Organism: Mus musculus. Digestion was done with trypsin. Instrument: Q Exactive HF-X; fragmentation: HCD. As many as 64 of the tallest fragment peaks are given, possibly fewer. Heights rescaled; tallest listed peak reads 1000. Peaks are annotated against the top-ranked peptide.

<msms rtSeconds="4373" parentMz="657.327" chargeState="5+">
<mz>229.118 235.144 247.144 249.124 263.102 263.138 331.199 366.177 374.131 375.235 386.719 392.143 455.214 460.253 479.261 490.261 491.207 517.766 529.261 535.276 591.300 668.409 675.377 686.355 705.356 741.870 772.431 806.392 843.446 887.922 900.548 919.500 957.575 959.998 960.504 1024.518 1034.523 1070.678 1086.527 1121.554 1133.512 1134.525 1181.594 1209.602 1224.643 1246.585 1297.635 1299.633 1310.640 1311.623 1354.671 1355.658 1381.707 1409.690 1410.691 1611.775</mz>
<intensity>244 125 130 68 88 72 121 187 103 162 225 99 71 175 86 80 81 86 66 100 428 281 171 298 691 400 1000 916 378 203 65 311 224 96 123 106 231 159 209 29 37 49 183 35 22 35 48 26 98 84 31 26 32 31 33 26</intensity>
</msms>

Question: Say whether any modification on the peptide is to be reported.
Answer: None.

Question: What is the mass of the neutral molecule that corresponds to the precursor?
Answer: First m/z − 1.00728, then × 5: 3281.599 Da.

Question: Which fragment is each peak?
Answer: y3 (375.235), y4 (490.261), y6 (675.377), y7 (772.431), y7²⁺ (386.719), y8 (919.500), y8²⁺ (460.253), y9 (1034.523), y9²⁺ (517.766), y10 (1181.594), y10²⁺ (591.300), y11 (1310.640), y12²⁺ (705.356), b2 (229.118), b3 (366.177), b4 (479.261), b7 (843.446), b9²⁺ (535.276), b12 (1354.671), b13²⁺ (741.870), b14 (1611.775), b14²⁺ (806.392), b15²⁺ (887.922), YV-CO internal (235.144), FD internal (263.102), YV internal (263.138), EFD-H2O internal (374.131), EFD internal (392.143), PELD internal (455.214)

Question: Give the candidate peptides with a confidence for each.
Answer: VEHINLHPELDGQEYVVEFDFPGKDSIR, 0.99

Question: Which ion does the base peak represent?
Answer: m/z 772.431 is identified as y7, representing the last 7 residues (PGKDSIR), charge 1+.